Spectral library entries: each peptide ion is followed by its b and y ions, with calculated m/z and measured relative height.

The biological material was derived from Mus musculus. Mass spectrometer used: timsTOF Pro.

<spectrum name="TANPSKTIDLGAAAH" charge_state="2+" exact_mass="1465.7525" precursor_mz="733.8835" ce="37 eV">
<Mz>539.2936 654.3206 868.4523 767.4046 928.4734 813.4465 426.2096 1041.5575 471.2198 700.3624 1083.5793 996.5473</Mz>
<abundance>100 42 37 36 35 30 26 26 24 20 13 7</abundance>
<label>"y6" "y7" "y9" "y8" "b9" "b8" "y5" "b10" "b5" "b7" "y11" "y10"</label>
</spectrum>

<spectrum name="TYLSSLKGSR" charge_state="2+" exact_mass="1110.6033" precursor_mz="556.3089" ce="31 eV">
<Mz>734.4155 847.4996 560.3515 647.3835 319.1725 447.2674 793.4454 378.2024 1010.5629 465.2344 850.4669</Mz>
<abundance>100 86 82 61 58 43 42 37 34 20 17</abundance>
<label>"y7" "y8" "y5" "y6" "y3" "y4" "b7" "b3" "y9" "b4" "b8"</label>
</spectrum>

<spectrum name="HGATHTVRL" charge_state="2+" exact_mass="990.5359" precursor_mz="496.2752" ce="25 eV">
<Mz>367.1725 504.2314 488.3191 726.4257 797.4628 854.4843 704.3475</Mz>
<abundance>100 95 87 71 27 23 11</abundance>
<label>"b4" "b5" "y4" "y6" "y7" "y8" "b7"</label>
</spectrum>